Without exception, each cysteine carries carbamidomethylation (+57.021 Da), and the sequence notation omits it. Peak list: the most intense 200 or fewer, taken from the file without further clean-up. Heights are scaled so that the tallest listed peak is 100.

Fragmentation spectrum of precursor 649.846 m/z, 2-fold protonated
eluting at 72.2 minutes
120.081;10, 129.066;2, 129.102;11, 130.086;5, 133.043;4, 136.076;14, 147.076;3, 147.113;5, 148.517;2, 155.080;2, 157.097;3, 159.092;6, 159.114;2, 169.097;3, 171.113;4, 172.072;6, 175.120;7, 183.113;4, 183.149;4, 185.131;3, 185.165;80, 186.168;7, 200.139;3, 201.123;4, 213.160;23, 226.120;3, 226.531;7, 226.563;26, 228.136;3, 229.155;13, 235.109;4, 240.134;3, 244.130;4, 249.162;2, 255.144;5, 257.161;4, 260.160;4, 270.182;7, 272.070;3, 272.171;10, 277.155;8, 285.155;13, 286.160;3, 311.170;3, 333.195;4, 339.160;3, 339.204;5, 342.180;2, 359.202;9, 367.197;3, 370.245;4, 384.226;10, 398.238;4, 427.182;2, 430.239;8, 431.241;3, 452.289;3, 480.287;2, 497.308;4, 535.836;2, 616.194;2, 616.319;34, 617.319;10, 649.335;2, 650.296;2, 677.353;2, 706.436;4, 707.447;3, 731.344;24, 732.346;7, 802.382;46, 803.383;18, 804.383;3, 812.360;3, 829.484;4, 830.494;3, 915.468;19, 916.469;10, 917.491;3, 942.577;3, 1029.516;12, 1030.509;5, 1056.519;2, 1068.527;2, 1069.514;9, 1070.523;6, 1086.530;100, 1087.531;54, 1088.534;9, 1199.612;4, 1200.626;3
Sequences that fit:
1. VIGNLADWASPR (confidence 0.99)
Calculated mass: 1297.6779 Da
Bond coverage: 11 of 11
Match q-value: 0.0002
Protein's organism: Fervidobacterium changbaicum
Peak labels:
175.12,y1
272.17,y2
359.20,y3
430.24,y4
616.32,y5
731.34,y6
802.38,y7
915.47,y8
1029.52,y9
1086.53,y10
1199.61,y11
213.16,b2
270.18,b3
384.23,b4
497.31,b5
255.14,y2-NH3
342.18,y3-NH3
1068.53,y10-H2O
1069.51,y10-NH3
367.20,b4-NH3
480.29,b5-NH3
185.17,a2
171.11,internal-IG
172.07,internal-GN
200.14,internal-NL-CO
228.14,internal-NL
285.16,internal-IGN
398.24,internal-IGNL
159.09,imm W
186.17,a2 iso1
286.16,internal-IGN iso1
431.24,y4 iso1
617.32,y5 iso1
732.35,y6 iso1
803.38,y7 iso1
804.38,y7 iso2
916.47,y8 iso1
1070.52,y10-NH3 iso1
1087.53,y10 iso1
1088.53,y10 iso2

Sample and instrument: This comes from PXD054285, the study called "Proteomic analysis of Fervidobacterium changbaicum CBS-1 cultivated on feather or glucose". The material is from Fervidobacterium changbaicum. The sample: strain: CBS-1; genome: CP026721. Enzyme: trypsin. The mass spectrometer used for acquisition was Orbitrap Exploris 480.